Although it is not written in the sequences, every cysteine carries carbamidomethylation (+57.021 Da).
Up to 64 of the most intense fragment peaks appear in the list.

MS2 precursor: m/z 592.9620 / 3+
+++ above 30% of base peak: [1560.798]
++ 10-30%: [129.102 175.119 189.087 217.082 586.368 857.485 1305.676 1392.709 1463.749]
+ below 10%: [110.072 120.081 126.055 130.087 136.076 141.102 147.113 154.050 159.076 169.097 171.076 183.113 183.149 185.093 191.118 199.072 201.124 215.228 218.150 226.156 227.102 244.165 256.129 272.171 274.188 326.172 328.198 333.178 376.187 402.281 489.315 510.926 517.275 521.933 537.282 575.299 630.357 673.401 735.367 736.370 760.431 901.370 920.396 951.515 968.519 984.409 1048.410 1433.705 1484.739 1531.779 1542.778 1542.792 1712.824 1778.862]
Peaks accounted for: 175.119 (y1), 274.188 (y2), 402.281 (y3), 489.315 (y4), 586.368 (y5), 673.401 (y6), 760.431 (y7), 857.485 (y8), 1305.676 (y12), 1392.709 (y13), 1463.749 (y14), 1560.798 (y15), 217.082 (b2), 920.396 (b9), 328.198 (y6-H2O^2), 1542.792 (y15-H2O), 199.072 (b2-H2O), 189.087 (a2), 141.102 (int. PA-CO), 159.076 (int. AS), 169.097 (int. PA), 183.113 (int. IS-H2O), 185.093 (int. SP), 201.124 (int. IS), 227.102 (int. EP), 256.129 (int. PAS)
Putative peptide: SEPASPISEPSSPSKVR, carrying a sodium ion in place of a proton (+21.982 Da) at an undetermined site 90%
Neutral mass: 1775.864 Da

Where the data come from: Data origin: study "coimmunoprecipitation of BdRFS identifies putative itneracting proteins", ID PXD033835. The material is from Brachypodium distachyon. The sample: material: leaf; health: healthy; extract: co-immunoprecipitation eluate, in-gel trypsin digest. Protease for the digest: trypsin. Source instrument: Q Exactive HF. These are deconvoluted peaks, so an ion of higher charge, the precursor included, can appear at its 1+ m/z.